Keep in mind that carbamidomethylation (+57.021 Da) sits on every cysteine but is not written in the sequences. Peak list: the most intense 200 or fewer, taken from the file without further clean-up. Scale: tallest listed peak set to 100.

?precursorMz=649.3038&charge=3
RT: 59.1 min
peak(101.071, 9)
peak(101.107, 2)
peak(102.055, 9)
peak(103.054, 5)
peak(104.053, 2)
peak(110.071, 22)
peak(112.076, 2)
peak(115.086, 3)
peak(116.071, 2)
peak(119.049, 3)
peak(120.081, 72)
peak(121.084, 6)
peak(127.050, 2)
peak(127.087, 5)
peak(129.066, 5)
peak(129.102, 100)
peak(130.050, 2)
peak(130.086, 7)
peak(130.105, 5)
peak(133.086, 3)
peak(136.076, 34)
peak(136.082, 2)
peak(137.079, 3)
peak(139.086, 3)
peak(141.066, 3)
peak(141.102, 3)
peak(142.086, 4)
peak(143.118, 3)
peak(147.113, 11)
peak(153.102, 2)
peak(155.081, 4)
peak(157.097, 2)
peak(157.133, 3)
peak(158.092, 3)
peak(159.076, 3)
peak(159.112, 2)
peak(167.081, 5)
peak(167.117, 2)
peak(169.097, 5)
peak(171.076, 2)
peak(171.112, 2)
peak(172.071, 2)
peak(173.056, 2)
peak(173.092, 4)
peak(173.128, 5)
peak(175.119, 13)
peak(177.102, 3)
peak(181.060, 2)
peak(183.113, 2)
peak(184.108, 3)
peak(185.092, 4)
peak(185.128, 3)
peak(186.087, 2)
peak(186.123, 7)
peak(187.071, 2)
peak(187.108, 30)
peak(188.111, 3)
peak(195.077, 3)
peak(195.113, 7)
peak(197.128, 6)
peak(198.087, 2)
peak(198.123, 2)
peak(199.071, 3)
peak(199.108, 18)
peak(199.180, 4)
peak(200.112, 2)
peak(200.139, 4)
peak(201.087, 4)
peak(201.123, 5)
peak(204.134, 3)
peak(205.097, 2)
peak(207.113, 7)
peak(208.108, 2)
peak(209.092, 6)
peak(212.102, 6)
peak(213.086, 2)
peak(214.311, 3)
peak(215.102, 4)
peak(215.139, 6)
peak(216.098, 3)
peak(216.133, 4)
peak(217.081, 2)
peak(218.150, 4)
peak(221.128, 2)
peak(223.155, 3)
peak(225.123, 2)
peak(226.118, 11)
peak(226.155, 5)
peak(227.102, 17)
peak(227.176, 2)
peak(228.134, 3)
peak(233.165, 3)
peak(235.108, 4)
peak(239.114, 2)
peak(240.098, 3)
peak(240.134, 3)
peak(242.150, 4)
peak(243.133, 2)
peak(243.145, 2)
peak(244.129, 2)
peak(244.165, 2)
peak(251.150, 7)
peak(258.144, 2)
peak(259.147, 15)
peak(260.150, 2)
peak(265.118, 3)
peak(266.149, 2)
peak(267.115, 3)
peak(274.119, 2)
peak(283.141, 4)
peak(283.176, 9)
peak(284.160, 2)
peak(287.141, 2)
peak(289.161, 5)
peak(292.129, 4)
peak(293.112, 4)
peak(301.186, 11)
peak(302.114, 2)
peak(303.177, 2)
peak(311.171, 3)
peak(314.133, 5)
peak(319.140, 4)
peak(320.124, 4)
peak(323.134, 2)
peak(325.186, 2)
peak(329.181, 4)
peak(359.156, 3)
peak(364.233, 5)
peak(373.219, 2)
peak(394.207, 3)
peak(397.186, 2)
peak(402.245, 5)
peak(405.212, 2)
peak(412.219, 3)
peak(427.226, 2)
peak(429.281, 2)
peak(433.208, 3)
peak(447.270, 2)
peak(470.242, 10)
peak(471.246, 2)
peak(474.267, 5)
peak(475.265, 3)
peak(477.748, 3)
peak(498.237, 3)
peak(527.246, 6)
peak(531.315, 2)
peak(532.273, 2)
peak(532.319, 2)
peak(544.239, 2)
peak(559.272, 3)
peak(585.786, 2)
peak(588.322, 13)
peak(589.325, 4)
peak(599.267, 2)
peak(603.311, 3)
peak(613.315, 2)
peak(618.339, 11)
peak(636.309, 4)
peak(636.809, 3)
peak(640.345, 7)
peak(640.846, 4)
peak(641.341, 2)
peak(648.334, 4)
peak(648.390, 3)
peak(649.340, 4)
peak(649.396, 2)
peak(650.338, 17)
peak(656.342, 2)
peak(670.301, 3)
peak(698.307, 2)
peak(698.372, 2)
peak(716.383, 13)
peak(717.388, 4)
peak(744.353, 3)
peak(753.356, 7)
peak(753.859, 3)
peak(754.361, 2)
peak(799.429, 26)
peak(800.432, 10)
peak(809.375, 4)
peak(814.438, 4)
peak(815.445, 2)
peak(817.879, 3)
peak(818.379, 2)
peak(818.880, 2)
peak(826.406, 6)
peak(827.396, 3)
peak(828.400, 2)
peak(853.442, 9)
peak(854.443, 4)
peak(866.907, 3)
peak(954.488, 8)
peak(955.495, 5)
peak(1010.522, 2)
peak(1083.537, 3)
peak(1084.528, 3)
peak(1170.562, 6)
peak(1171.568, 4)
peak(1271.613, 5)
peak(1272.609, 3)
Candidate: DVPESFTSETHQWLNR
Estimated probability: 0.99
Competing matches: none found
Molecular formula: C85H124N24O29 | Theoretical neutral mass: 1944.8966 Da | Precursor error: -3.6 ppm | Bond coverage: 13 of 15 | Protein: WD repeat-containing protein 75 (Wdr75, Q3U821) | Position in protein: 637-652
Interpreted peaks:
175.119 y(1)
289.161 y(2)
402.245 y(3)
588.322 y(4)
716.383 y(5)
853.442 y(6)
427.226 y(6)++
954.488 y(7)
477.748 y(7)++
1083.537 y(8)
1170.562 y(9)
585.786 y(9)++
1271.613 y(10)
636.309 y(10)++
753.356 y(12)++
817.879 y(13)++
215.102 b(2)
158.092 y(1)-NH3
744.353 y(12)-H2O++
187.108 a(2)
284.160 a(3)
314.133 internal PES
101.071 imm(Q)
102.055 imm(E)
110.071 imm(H)
120.081 imm(F)
121.084 imm(F) iso1
188.111 a(2) iso1
589.325 y(4) iso1
636.809 y(10)++ iso1
717.388 y(5) iso1
753.859 y(12)++ iso1
754.361 y(12)++ iso2
818.379 y(13)++ iso1
818.880 y(13)++ iso2
854.443 y(6) iso1
955.495 y(7) iso1
1171.568 y(9) iso1
1272.609 y(10) iso1

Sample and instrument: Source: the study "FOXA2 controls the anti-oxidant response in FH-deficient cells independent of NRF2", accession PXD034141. The sample was sourced from Mus musculus. Experimental condition: strain: Fh1-/- clone 1 cell line; material: cells; genotype: Fh1 knockout; time: 48 hours culture; extract: RIME immunoprecipitation, on-bead tryptic digest. The protein sample was treated with trypsin for digestion. MS/MS on Q Exactive HF, fragmentation by HCD.